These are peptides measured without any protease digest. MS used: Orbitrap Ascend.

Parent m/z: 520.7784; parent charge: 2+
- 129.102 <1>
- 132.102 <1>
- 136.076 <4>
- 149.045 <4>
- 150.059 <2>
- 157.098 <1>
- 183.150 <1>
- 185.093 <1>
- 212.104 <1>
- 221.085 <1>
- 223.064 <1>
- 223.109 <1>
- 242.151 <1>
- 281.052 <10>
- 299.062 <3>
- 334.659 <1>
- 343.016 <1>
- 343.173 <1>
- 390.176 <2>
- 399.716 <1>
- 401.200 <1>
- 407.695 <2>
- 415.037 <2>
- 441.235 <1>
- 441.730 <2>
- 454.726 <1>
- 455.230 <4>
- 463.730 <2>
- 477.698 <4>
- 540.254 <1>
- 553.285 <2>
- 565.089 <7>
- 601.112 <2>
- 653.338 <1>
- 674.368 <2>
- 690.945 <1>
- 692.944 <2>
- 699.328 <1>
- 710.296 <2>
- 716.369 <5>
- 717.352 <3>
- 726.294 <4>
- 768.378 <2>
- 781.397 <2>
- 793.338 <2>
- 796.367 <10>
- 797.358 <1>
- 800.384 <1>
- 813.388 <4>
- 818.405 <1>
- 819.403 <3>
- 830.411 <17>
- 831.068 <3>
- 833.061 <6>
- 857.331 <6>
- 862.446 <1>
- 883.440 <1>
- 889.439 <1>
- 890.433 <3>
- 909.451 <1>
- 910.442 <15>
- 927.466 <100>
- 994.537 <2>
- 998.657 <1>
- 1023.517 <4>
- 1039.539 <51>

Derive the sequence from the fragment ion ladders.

Precursor neutral mass is 1039.542 Da (m/z 520.7784, charge state 2+).

With water plus a proton (19.018) as the starting point, the y ladder from the C-terminus reads:
y1 132.102: +113.084 = L/I
y? 716.369: +584.267 = an unresolved gap
y? 830.411: +114.042 = N
y? 927.466: +97.055 = P
Beyond the last y ion, up to the whole peptide (MH+): 113.08 = L/I

b ladder, starting at 1.007 for a proton, read from the N-terminus:
b? 653.338: +652.331 = an unresolved gap
b? 781.397: +128.059 = Q
b? 909.451: +128.054 = Q
What is left from the last b ion to MH+ less water: 113.09 = L/I

Between the cleavages of b 653.338 and y 716.369, by the precursor mass: 328.15 = an unresolved gap

Sequence with mass gaps: LPN{328.15}QQL. L is written for L/I.

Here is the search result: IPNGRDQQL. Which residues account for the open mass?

GRD weighs 328.150, for the gap of 328.15.
Whole peptide: calculated 1039.541 Da, measured 1039.542.

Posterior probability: 0.99
Identified fragments:
y1 132.102
a2 183.150
int. PN 212.104
y2-H2O 242.151
b8^2 455.230
int. PNGRD 540.254
b6 653.338
y6 716.369
b7 781.397
y7-NH3 813.388
y7 830.411
b8 909.451
y8-NH3 910.442
y8 927.466